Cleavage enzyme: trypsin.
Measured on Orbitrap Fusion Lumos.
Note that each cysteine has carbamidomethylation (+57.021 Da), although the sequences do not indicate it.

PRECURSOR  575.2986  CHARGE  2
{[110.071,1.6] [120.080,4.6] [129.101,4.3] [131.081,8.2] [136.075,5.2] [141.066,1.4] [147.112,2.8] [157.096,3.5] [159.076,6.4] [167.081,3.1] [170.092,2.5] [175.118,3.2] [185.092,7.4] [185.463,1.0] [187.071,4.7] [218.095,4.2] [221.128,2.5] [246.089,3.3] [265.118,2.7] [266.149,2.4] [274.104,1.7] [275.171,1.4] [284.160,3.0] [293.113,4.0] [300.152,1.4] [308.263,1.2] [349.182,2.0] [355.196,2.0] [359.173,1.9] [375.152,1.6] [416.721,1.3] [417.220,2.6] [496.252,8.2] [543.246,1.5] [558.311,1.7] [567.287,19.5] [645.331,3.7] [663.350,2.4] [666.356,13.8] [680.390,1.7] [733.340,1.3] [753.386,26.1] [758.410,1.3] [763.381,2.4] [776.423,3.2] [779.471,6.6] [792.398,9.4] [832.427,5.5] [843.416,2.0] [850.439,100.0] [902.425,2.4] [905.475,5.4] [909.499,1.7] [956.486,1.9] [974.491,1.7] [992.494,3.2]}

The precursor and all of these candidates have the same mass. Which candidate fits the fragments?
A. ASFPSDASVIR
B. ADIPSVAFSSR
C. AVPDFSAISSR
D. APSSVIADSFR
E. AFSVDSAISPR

Chosen: B (ADIPSVAFSSR).

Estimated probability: 99%
Explained peaks: 175.118 [y1] | 349.182 [y3] | 496.252 [y4] | 567.287 [y5] | 666.356 [y6] | 753.386 [y7] | 850.439 [y8] | 187.071 [b2] | 300.152 [b3] | 832.427 [y8-H2O] | 416.721 [y8-H2O²⁺] | 159.076 [a2] | 157.096 [internal-PS-CO] | 167.081 [internal-PS-H2O] | 185.092 [internal-PS] | 266.149 [internal-PSV-H2O] | 284.160 [internal-PSV] | 355.196 [internal-PSVA] | 120.080 [immonium F]